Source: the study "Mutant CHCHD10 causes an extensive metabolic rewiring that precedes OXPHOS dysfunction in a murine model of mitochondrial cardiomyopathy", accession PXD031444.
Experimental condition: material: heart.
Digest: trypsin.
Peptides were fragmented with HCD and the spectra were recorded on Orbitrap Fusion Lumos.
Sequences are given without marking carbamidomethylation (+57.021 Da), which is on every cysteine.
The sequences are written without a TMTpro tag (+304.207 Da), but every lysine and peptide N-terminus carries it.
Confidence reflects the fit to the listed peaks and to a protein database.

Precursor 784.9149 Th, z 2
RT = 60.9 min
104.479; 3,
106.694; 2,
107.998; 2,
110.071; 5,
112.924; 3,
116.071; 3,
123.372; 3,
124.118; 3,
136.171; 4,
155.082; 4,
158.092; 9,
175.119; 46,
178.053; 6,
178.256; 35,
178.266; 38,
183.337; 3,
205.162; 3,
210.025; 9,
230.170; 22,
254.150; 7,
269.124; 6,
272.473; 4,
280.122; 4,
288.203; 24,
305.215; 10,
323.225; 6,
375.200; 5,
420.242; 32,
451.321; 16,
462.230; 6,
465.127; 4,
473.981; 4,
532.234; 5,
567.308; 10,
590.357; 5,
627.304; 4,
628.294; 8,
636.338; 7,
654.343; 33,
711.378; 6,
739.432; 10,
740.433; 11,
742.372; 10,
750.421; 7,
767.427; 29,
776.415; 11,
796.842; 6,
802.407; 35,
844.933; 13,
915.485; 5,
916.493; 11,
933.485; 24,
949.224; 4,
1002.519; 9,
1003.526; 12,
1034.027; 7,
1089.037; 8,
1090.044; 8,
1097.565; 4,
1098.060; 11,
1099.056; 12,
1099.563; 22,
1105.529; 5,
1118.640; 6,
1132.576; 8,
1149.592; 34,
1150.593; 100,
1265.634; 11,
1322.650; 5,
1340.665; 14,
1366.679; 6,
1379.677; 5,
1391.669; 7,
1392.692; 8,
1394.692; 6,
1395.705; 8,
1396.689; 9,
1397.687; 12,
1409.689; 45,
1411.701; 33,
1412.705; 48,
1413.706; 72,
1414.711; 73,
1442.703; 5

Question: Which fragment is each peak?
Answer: y1 = 175.119, y3 = 375.200, y4 = 462.230, y8 = 802.407, y9 = 915.485, y10 = 1002.519, y11 = 1149.592, b1 = 420.242, b2 = 567.308, b3 = 654.343, b4 = 767.427, y1-NH3 = 158.092, y5-NH3 = 532.234, y11-NH3 = 1132.576, b3-H2O = 636.338, a4 = 739.432, int(PGV) = 254.150, tag ion = 305.215

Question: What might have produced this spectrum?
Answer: DFSIPGVSSAER
Posterior probability: 0.99
Competing matches: none in contention